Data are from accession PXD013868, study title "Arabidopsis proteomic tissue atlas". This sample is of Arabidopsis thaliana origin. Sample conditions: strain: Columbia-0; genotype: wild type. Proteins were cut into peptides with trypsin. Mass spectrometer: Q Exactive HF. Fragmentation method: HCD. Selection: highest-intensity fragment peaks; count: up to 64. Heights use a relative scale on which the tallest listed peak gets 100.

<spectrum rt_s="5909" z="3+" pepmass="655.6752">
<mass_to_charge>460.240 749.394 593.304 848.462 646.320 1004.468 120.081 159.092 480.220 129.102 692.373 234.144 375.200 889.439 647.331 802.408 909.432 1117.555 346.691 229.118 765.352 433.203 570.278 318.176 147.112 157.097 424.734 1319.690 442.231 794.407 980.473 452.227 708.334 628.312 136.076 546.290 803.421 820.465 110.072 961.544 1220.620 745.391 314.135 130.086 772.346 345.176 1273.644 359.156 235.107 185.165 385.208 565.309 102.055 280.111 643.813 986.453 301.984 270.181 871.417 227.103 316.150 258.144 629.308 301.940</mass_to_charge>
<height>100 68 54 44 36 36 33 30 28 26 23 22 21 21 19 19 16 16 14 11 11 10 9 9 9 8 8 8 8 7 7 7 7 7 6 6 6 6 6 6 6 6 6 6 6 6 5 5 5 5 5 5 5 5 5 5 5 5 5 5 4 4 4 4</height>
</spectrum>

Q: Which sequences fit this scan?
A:
1. HGDGIIVGVLDSGVWPESK | almost certain

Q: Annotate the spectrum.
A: [(460.24, "y4"), (749.39, "b8"), (593.30, "b6"), (848.46, "b9"), (646.32, "y5"), (1004.47, "y9"), (159.09, "W immonium"), (480.22, "b5"), (129.10, "y1-H2O"), (692.37, "b7"), (234.14, "y2"), (375.20, "b8(2+)"), (889.44, "y8"), (802.41, "y7"), (1117.56, "y10"), (346.69, "b7(2+)"), (229.12, "internal-LD"), (147.11, "y1"), (157.10, "internal-VG"), (424.73, "b9(2+)"), (1319.69, "b14"), (442.23, "y4-H2O"), (452.23, "a5"), (628.31, "y5-H2O"), (820.47, "a9"), (110.07, "H immonium"), (961.54, "b10"), (1220.62, "b13"), (745.39, "y6"), (314.14, "internal-PES"), (130.09, "y1-NH3"), (345.18, "y3-H2O"), (1273.64, "y12"), (359.16, "internal-DSGV"), (385.21, "internal-GVLD"), (565.31, "a6"), (102.06, "E immonium"), (986.45, "y9-H2O"), (270.18, "internal-IVG"), (227.10, "internal-PE"), (316.15, "internal-LDS")]

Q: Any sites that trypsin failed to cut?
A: Missed cleavages: none.